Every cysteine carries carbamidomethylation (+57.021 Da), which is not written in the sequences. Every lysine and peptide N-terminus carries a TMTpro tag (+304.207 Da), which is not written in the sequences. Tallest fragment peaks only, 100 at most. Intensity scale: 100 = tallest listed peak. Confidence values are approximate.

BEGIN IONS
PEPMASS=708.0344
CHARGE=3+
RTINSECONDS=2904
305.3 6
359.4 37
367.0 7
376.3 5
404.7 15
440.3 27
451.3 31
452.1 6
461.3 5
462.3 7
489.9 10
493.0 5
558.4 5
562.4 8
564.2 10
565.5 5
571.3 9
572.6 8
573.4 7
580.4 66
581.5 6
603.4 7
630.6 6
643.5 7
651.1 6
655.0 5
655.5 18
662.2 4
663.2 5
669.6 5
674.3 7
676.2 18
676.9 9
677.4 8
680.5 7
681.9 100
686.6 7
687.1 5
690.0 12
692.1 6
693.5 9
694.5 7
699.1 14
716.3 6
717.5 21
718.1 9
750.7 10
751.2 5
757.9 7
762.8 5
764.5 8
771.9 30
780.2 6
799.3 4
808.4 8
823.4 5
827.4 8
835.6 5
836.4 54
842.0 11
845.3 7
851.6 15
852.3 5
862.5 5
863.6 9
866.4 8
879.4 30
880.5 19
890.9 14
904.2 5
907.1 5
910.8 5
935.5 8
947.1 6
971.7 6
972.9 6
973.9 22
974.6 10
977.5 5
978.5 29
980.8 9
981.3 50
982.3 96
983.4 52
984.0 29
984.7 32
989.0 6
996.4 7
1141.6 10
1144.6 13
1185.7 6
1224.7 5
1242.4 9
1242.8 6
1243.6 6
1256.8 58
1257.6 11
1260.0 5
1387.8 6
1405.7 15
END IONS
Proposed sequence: NCTAGAVYTYHEK
Conf.: firm, 99%
Other possibilities: none
Mods: only the fixed ones | Formula: C81[13C]14H146N20[15N]4O28S | Monoisotopic mass: 2121.0810 Da | Share of listed intensity explained: 33% | Bonds covered: 11 of 12 | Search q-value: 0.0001 | From protein: Nitric oxide synthase-interacting protein (Nosip, Q9D6T0) | Location: 7-19 | Organism: Mus musculus | Observed mass: 2121.081 Da
Annotation: y2 (580.4), b12++ (836.4), y3++ (359.4), y1 (451.3), b6 (879.4), b11++ (771.9), b7 (978.5), b6++ (440.3), y3 (717.5), y4 (880.5), b10 (1405.7), b5++ (404.7), y6 (1144.6), b8 (1141.6), b7++ (489.9), b8++ (571.3), b5 (808.4), y9++ (686.6), b3 (680.5), y2 M+1 (581.5), y1 M+1 (452.1), y12++ (852.3), b9-H2O (1224.7)

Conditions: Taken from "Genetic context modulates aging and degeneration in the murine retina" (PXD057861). Species of origin: Mus musculus. Sample conditions: material: retina; mixed conditions: nine mouse strains at 4, 12 and 18 months, both sexes, plus pooled carrier channel. Peptides were produced with trypsin as the protease. Precursors were fragmented using CID; instrument: Orbitrap Eclipse. Low-resolution MS/MS; allow 0.5 m/z on fragment masses.